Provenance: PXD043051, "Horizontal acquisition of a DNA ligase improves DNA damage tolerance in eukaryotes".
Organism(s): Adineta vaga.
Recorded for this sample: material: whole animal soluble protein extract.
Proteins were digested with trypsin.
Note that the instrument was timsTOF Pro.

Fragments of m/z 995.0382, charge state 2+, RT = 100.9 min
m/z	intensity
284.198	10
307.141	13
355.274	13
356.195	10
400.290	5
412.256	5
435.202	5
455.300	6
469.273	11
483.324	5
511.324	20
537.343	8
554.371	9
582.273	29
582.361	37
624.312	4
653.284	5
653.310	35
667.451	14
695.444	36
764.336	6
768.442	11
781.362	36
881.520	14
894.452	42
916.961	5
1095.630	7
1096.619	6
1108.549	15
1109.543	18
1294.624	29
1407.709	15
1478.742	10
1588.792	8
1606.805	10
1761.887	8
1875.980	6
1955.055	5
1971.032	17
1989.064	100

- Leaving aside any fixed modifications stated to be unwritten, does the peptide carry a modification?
  Yes. What should be reported: carbamidomethylation on C16.

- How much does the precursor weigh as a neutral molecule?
  1988.062 Da, the result of (m/z minus 1.00728) times 2.

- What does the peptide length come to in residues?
  Number of residues: 17.

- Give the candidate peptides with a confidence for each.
  1. LLGVQALWDVLQAFQC[Carbamidomethyl]K (99%)

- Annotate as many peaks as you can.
  b3 at 284.198; y2 at 307.141; GVQA internal at 356.195; VQAL internal at 412.256; y3 at 435.202; b5 at 511.324; a6 at 554.371; y4 at 582.273; b6 at 582.361; y5 at 653.310; a7 at 667.451; b7 at 695.444; y6-NH3 at 764.336; y6 at 781.362; b8 at 881.520; y7 at 894.452; b10 at 1095.630; y9 at 1108.549; y10 at 1294.624; y11 at 1407.709; y12 at 1478.742; y13-H2O at 1588.792; y13 at 1606.805; y16 at 1875.980; precursor at 1989.064

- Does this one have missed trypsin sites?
  No.